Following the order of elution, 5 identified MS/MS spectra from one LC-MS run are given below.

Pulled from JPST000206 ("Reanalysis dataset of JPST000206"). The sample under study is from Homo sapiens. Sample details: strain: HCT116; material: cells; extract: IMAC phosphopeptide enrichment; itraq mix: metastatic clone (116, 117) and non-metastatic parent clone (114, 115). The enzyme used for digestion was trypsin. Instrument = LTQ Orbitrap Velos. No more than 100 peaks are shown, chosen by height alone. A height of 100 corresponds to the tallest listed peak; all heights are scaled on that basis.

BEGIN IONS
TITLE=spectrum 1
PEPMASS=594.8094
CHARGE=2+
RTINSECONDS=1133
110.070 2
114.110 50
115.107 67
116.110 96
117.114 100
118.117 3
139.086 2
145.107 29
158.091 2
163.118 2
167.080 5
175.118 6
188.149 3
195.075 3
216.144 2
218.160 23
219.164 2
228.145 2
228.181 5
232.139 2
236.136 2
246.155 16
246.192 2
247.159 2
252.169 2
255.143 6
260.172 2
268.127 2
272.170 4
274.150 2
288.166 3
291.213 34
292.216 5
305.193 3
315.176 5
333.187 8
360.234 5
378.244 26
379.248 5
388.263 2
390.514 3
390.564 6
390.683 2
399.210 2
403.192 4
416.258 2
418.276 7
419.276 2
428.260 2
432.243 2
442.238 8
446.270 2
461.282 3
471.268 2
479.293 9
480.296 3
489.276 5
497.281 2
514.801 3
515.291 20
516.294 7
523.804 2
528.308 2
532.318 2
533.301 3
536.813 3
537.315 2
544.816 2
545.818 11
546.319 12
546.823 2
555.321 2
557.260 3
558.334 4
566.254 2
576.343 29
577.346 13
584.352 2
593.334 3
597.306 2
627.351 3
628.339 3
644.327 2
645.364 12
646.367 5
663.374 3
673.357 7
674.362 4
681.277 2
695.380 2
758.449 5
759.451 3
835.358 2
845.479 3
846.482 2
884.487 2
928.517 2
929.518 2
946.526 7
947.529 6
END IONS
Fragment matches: tag reporter (114.110), tag reporter (115.107), tag reporter (116.110), tag reporter (117.114), tag reporter isotope (118.117), whole tag (145.107), a1 (218.160), a1 isotope (219.164), b1 (246.155), b1 isotope (247.159), y1 (291.213), y1 isotope (292.216), a2 (305.193), b2-H2O (315.176), b2 (333.187), y2-H2O (360.234), y2 (378.244), y2 isotope (379.248), a3 (418.276), a3 isotope (419.276), b3-H2O (428.260), b3 (446.270), y3-H2O (461.282), y3 (479.293), y3 isotope (480.296), b4-H3PO4 (515.291), b4-H3PO4 isotope (516.294), precursor-H3PO4++ (545.818), precursor-H3PO4++ isotope (546.319), precursor-H3PO4++ 2nd isotope (546.823), y4-H2O (558.334), y4 (576.343), y4 isotope (577.346), y5-H3PO4 (645.364), y5-H3PO4 isotope (646.367), y6-H3PO4 (758.449), y6-H3PO4 isotope (759.451), y7-H3PO4 (845.479), y7-H3PO4 isotope (846.482)
Plausible peptides:
1. [iTRAQ4plex]-TSLS[Phospho]PTSK[iTRAQ4plex] [99%]

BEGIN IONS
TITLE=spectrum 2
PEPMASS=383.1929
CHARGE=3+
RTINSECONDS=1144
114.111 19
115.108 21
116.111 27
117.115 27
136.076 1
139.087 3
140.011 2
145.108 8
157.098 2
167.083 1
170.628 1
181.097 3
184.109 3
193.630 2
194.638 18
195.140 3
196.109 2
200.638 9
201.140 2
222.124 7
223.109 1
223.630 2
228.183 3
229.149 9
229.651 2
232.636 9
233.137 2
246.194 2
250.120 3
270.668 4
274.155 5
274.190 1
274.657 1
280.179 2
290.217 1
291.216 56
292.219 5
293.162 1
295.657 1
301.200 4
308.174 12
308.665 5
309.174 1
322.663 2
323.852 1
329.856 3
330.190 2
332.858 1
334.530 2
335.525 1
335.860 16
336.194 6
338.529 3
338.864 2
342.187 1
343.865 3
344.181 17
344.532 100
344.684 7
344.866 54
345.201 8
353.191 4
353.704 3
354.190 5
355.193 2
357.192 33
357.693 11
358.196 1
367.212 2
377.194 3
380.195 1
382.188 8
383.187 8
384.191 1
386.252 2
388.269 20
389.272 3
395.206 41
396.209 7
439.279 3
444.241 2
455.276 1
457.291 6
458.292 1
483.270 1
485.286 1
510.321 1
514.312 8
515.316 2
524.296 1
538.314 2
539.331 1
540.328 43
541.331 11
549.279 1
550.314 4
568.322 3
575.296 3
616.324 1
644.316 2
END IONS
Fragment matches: tag reporter (114.111), tag reporter (115.108), tag reporter (116.111), tag reporter (117.115), immonium Y (136.076), whole tag (145.108), y2++ (194.638), y2++ isotope (195.140), y3-H3PO4++ (229.149), y3-H3PO4++ isotope (229.651), y1-NH3 (274.190), a1 (280.179), y1 (291.216), y1 isotope (292.219), b1 (308.174), a2 (367.212), precursor-H2O+++ (377.194), y2 (388.269), y2 isotope (389.272), b2 (395.206), b2 isotope (396.209), y3-H3PO4 (457.291), y3-H3PO4 isotope (458.292), b4-H2O (575.296)
Plausible peptides:
1. [iTRAQ4plex]-YSPTS[Phospho]PK[iTRAQ4plex] [95%]

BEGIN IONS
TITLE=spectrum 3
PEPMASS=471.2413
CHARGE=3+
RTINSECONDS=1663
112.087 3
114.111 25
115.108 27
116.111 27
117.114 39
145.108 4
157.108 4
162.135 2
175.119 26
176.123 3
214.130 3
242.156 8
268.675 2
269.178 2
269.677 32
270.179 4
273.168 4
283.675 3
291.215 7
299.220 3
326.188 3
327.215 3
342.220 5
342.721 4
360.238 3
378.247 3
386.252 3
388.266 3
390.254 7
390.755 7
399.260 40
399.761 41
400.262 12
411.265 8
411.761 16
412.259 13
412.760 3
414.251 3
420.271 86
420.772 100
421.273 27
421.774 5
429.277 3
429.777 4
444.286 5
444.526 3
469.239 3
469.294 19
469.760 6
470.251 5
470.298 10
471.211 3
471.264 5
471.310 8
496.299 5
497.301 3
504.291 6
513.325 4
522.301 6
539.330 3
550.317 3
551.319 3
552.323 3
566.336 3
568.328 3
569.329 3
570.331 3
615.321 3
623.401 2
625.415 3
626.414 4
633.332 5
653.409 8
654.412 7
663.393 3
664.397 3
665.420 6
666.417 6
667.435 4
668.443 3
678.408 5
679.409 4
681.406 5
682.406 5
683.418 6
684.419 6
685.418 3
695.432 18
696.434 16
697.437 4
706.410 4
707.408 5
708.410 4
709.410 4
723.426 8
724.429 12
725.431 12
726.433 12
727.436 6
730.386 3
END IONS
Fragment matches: tag reporter (114.111), tag reporter (115.108), tag reporter (116.111), tag reporter (117.114), whole tag (145.108), b1 (273.168), y1 (291.215), y2-H2O (360.238), y2 (378.247), b2 (386.252), b3-H3PO4 (469.294), b3-H3PO4 isotope (470.298), y4-H2O (504.291), y4 (522.301), b4-H3PO4 (566.336), y5-H2O (633.332), b5-H3PO4 (663.393), y6-H2O (730.386)
Plausible peptides:
1. [iTRAQ4plex]-QLT[Phospho]PPEGSSK[iTRAQ4plex] [90%]

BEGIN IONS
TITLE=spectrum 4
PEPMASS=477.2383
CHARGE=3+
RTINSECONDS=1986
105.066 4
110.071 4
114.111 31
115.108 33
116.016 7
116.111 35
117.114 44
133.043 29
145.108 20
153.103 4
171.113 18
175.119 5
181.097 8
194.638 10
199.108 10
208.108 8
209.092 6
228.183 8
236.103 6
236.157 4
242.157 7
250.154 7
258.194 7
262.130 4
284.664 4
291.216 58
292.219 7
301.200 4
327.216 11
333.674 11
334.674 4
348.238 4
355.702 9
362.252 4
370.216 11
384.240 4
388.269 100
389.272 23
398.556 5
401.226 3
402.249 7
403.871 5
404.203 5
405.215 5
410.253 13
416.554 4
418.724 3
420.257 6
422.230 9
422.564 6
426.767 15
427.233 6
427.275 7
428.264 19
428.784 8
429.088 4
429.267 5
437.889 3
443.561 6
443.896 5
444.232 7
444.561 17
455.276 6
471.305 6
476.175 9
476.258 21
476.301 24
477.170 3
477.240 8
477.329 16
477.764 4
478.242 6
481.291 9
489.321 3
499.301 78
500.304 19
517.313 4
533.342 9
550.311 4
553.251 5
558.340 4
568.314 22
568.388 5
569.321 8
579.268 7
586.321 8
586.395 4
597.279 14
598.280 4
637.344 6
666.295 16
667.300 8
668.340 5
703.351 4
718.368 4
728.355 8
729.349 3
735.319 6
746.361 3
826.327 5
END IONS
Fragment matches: tag reporter (114.111), tag reporter (115.108), tag reporter (116.111), tag reporter (117.114), immonium C(cam) (133.043), whole tag (145.108), int PT-CO (171.113), int PT-H2O (181.097), y2++ (194.638), int PT (199.108), y3-H2O++ (236.157), b1 (258.194), y1 (291.216), y1 isotope (292.219), b2-H3PO4 (327.216), y2 (388.269), y2 isotope (389.272), b3-H3PO4 (428.264), b3-H3PO4 isotope (429.267), y3-H2O (471.305), precursor+++ (477.240), y3 (489.321), b4-H3PO4 (499.301), b4-H3PO4 isotope (500.304), b4-H2O (579.268), b4 (597.279), b4 isotope (598.280), b5-H2O (666.295), b5-H2O isotope (667.300), b6-H3PO4 (746.361), b6-H2O (826.327)
Plausible peptides:
1. [iTRAQ4plex]-LS[Phospho]TASC[Carbamidomethyl]PTPK[iTRAQ4plex] [90%]
2. [iTRAQ4plex]-LST[Phospho]ASC[Carbamidomethyl]PTPK[iTRAQ4plex] [5%]
The site of the modification is ambiguous.

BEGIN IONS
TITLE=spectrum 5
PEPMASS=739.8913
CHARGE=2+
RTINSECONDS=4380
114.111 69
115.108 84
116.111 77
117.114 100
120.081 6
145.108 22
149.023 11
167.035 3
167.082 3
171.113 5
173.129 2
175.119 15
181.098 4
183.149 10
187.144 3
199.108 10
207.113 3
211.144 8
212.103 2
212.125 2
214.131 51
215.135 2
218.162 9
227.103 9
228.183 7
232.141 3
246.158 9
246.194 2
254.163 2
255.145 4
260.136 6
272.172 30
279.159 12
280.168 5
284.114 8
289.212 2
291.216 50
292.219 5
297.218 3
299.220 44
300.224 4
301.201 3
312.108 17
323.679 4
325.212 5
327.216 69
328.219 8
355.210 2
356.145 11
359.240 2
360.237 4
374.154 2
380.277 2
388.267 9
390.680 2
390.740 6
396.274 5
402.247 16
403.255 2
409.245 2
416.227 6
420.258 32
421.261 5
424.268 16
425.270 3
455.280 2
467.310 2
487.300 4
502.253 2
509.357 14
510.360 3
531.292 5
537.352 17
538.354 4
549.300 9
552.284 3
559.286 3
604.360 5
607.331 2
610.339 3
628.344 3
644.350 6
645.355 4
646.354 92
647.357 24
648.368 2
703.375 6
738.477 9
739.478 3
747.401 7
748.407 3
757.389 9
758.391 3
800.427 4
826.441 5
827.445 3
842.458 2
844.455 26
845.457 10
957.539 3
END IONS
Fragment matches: tag reporter (114.111), tag reporter (115.108), tag reporter (116.111), tag reporter (117.114), whole tag (145.108), int PT-CO (171.113), int PT-H2O (181.098), int LP-CO (183.149), int PT (199.108), int LP (211.144), int PE (227.103), a1 (284.114), y1 (291.216), y1 isotope (292.219), b1 (312.108), b2-H3PO4 (327.216), b2-H3PO4 isotope (328.219), int PEE (356.145), y2-H2O (402.247), int PLPT (409.245), y2 (420.258), y2 isotope (421.261), b3-H3PO4 (424.268), b3-H3PO4 isotope (425.270), y3-H2O (531.292), b4-H3PO4 (537.352), b4-H3PO4 isotope (538.354), y3 (549.300), y4-H2O (628.344), y4 (646.354), y4 isotope (647.357), y5 (747.401), y5 isotope (748.407), y6-H2O (826.441), y6-H2O isotope (827.445), y6 (844.455), y6 isotope (845.457), y7 (957.539)
Plausible peptides:
1. [iTRAQ4plex]-S[Phospho]LPLPTPEEK[iTRAQ4plex] [99%]